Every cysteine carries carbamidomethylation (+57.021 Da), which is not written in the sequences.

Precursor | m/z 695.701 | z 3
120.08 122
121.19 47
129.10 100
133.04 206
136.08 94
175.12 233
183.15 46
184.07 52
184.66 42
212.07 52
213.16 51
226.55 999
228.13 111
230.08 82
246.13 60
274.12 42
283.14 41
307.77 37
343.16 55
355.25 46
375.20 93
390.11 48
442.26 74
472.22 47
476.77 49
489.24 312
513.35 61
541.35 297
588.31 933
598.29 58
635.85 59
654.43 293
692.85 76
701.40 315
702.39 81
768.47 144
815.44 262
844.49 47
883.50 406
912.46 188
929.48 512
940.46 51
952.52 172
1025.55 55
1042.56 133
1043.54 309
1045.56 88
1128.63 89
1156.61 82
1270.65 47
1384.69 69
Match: VRVSVLNDCLNNIVNAER
Conf.: confident
Also possible: -
Formula: C86H149N29O29S
Share of listed intensity explained: 73%
Measured neutral mass: 2084.081 Da
Residues whose order the peaks leave open: V1-V3, S4-V5, A16-E17
Labelled peaks: y1 at 175.12 | y3 at 375.20 | y4 at 489.24 | y5 at 588.31 | y6 at 701.40 | y7 at 815.44 | y8 at 929.48 | y9 at 1042.56 | b3 at 355.25 | b5 at 541.35 | b6 at 654.43 | b7 at 768.47 | b8 at 883.50 | b9 at 1043.54 | b10 at 1156.61 | b11 at 1270.65 | b12 at 1384.69 | b12(2+) at 692.85 | y4-NH3 at 472.22 | y8-NH3 at 912.46 | y9-NH3 at 1025.55 | b2-NH3(2+) at 120.08 | a5 at 513.35 | a10 at 1128.63 | internal VL at 213.16 | internal LN at 228.13 | internal ND at 230.08 | internal CL-CO at 246.13 | internal CL at 274.12 | internal LND at 343.16 | internal NDC at 390.11 | imm C(cam) at 133.04

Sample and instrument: The sample is from Fomitopsis pinicola. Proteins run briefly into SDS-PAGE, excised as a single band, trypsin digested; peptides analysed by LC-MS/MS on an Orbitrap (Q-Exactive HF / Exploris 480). Proteolysis was carried out with trypsin. Acquisition was done on Orbitrap Exploris 480.